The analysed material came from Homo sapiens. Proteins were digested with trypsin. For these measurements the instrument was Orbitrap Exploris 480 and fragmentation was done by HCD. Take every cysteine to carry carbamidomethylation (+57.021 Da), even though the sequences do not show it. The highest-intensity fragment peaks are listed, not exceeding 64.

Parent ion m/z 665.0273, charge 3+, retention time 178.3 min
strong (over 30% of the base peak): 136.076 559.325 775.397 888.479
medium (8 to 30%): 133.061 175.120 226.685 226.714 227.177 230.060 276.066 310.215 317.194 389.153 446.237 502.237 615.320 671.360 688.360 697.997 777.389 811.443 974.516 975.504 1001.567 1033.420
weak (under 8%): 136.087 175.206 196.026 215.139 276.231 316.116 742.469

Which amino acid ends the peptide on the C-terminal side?
Arginine, R.

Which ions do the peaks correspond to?
175.12 = y1 +R, 317.19 = y3 +AA, 446.24 = y4 +E, 559.33 = y5 +L, 688.36 = y6 +E, 775.40 = y7 +S, 888.48 = y8 +I, 1001.57 = y9 +L, 276.07 = b2 +N(+0.98)C, 389.15 = b3 +L, 502.24 = b4 +L, 615.32 = b5 +L, 811.44 = b7-H2O, 974.52 = b8-H2O, 975.50 = b8-NH3, 215.14 = int LT, 227.18 = int LL, 136.08 = Imm-Y

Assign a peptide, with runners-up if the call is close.
N(+0.98)CLLLLTYLISELEAAR, secure

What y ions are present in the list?
y1, y3, y4, y5, y6, y7, y8 and y9.